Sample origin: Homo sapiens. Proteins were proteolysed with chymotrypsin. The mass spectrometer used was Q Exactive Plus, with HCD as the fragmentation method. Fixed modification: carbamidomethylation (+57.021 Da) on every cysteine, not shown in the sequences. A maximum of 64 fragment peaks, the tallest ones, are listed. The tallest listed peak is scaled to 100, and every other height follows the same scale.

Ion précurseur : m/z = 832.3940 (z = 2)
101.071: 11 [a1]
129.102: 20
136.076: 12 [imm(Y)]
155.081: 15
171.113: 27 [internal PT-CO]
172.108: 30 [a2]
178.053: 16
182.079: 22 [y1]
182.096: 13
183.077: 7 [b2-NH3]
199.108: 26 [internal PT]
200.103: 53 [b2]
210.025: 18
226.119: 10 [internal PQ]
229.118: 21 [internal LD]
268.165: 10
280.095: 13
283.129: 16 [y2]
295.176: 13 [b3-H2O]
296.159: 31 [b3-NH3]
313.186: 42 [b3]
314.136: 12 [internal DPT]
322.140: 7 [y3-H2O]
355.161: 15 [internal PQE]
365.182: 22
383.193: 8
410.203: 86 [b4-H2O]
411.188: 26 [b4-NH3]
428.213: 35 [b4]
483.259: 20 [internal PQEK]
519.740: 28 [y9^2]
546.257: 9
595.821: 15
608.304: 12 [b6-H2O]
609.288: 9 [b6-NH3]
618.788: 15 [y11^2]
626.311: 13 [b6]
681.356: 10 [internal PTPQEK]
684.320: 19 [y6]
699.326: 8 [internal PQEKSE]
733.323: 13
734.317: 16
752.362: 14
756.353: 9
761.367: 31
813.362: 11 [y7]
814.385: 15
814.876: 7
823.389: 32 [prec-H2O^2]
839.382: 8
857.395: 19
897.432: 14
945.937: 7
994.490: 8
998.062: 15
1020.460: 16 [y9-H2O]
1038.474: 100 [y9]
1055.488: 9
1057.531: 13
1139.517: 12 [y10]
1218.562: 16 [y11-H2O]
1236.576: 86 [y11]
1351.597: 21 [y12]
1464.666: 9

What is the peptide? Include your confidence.
#1 QALDPTPQEKSEGTY (confidence 99%)

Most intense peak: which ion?
The signal at m/z 1038.474 is annotated y9: the last 9 residues (PQEKSEGTY), charge 1+.

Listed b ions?
b2, b3, b4 and b6.

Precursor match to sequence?
The error is -0.1 ppm, given a calculated m/z of 832.3941.

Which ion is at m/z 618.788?
The ion y11^2 accounts for m/z 618.788: the last 11 residues (PTPQEKSEGTY), charge 2+.